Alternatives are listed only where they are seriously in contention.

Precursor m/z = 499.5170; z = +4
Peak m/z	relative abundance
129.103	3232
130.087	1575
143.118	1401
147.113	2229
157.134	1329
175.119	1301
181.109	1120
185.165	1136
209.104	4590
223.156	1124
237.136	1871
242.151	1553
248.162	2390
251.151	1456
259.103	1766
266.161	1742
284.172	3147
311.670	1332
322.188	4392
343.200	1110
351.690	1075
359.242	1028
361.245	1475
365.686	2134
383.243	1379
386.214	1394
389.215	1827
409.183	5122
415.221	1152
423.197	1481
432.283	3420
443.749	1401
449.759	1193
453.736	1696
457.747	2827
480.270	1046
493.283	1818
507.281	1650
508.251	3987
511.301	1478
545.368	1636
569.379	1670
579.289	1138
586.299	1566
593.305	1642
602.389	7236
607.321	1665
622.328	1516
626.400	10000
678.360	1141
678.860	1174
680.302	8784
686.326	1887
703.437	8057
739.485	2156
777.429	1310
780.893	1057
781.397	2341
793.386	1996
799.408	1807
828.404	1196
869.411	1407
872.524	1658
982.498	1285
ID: LAHLGDLGHVLNDEQVHK (confidence 0.99)
PTMs: none
Bond coverage: 12 of 17
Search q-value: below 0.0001
Observed mass: 1994.039 Da
Assignments: 322.188 b3; 129.103 y1-H2O; 284.172 y2; 457.747 b9²⁺; 147.113 y1; 389.215 b8²⁺; 266.161 y2-H2O; 607.321 b6; 507.281 b10²⁺; 130.087 y1-NH3; 622.328 y5-H2O; 423.197 int. HLGD; 511.301 y4; 869.411 y7; 383.243 y3; 311.670 y5-H2O²⁺; 157.134 a2; 777.429 b8; 982.498 y8; 678.860 b13²⁺ 13C; 678.360 b13²⁺; 780.893 y14²⁺
Likely also present: EEIGPILAR (2+), giving 175.119 y1; 359.242 y3; 569.379 y5; 626.400 y6; 739.485 y7

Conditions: The sample was prepared from Moorella thermoacetica ATCC 39073. Sample details: strain: ATCC 39073. Proteolysis: trypsin. Fragmentation was carried out by HCD, with Orbitrap Fusion Lumos as the instrument.